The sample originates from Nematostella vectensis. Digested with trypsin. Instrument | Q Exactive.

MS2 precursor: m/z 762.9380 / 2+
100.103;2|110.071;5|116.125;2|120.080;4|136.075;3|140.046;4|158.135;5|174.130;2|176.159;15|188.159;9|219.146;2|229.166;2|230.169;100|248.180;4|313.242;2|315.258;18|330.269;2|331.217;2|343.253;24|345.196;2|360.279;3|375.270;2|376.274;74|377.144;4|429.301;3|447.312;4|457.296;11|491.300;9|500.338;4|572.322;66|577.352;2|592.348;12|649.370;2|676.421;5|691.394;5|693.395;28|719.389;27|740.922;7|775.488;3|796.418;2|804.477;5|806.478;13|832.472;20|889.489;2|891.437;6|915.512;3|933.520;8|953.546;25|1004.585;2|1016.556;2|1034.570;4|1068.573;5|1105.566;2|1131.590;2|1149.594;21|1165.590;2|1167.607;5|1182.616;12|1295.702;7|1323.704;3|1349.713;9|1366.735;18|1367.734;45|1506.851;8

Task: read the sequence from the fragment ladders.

The precursor ion at m/z 762.9380 carries charge 2+, so its neutral mass is 1523.861 Da.

The y ions, taken from the C-terminus, build up from water plus a proton (19.018):
y1 376.274: +357.256 = K(+229.16)
y2 491.300: +115.026 = D
y3 592.348: +101.048 = T
y4 693.395: +101.047 = T
y5 806.478: +113.083 = L/I
y6 953.546: +147.068 = F
y7 1068.573: +115.027 = D
y8 1182.616: +114.043 = N
How far from the last y ion to MH+? 342.25 = L/I with the terminal +229.16

b-ion series, N-terminus onward, starting at 1.007 (a proton):
b1 343.253: +342.246 = L/I with the terminal +229.16
b2 457.296: +114.043 = N
b3 572.322: +115.026 = D
b4 719.389: +147.067 = F
b5 832.472: +113.083 = L/I
b6 933.520: +101.048 = T
b7 1034.570: +101.050 = T
b8 1149.594: +115.024 = D
Interval from the last b ion to the full peptide (MH+ less H2O): 357.26 = K(+229.16)

Record: peptide [+229.1629]-LNDFITTDK[+229.1629], matched; mass 1523.860 Da, calculated. The ladders do not distinguish L from I.

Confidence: 99%
Fragment ions:
m/z 376.274: y1 +K[+229.1629]
m/z 491.300: y2 +D
m/z 592.348: y3 +T
m/z 693.395: y4 +T
m/z 806.478: y5 +I
m/z 953.546: y6 +F
m/z 1068.573: y7 +D
m/z 1182.616: y8 +N
m/z 343.253: b1 +[+229.1629]-L
m/z 457.296: b2 +N
m/z 572.322: b3 +D
m/z 719.389: b4 +F
m/z 832.472: b5 +I
m/z 933.520: b6 +T
m/z 1034.570: b7 +T
m/z 1149.594: b8 +D
m/z 1165.590: y8-NH3
m/z 915.512: b6-H2O
m/z 1016.556: b7-H2O
m/z 1131.590: b8-H2O
m/z 315.258: a1
m/z 429.301: a2
m/z 691.394: a4
m/z 804.477: a5
m/z 377.144: internal NDF
m/z 120.080: immonium F
m/z 230.169: whole tag